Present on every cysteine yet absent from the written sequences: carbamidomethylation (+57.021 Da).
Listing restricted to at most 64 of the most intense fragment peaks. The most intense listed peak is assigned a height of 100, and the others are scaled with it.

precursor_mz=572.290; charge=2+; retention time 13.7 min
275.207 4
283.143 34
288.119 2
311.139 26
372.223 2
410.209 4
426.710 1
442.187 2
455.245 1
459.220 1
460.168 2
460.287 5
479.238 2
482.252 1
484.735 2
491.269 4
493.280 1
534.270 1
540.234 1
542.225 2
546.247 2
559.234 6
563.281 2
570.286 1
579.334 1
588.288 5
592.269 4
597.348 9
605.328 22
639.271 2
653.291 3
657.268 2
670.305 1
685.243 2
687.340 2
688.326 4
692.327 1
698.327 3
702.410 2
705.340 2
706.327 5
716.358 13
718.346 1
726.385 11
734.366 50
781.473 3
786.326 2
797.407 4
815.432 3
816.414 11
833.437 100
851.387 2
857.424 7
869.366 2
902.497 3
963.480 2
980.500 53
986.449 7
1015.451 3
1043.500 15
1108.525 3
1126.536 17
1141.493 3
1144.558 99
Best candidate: YFVENTDKK
Match probability: 99%
Runners-up: none close
Modifications: none
Matched intensity: 56%
Bonds covered: 6 of 8
Species: Flavobacterium johnsoniae
Observed mass: 1142.565 Da
Fragment assignments: y2 275.207, a2 283.143, b2 311.139, y3-H2O 372.223, b3 410.209, int. NTDK 459.220, int. ENTD 460.168, precursor-H2O²⁺ 563.281, y5 605.328, b5 653.291, y6-H2O 716.358, y6 734.366, y7-H2O 815.432, y7-NH3 816.414, y7 833.437, b7 869.366, y8-NH3 963.480, y8 980.500

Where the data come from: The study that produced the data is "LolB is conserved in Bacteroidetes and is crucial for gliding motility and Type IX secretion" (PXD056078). The sample was taken from Flavobacterium johnsoniae. Outer membrane fractions of Flavobacterium johnsoniae wild type and lolA1 or lolB1 deletion strains grown in rich CYE medium were compared by label-free proteomics. The aim was to see which outer membrane proteins and lipoproteins, especially gliding and Type IX secretion components, depend on LolA1 and LolB1. Peptides were produced with trypsin as the protease. MS/MS acquired on timsTOF Pro.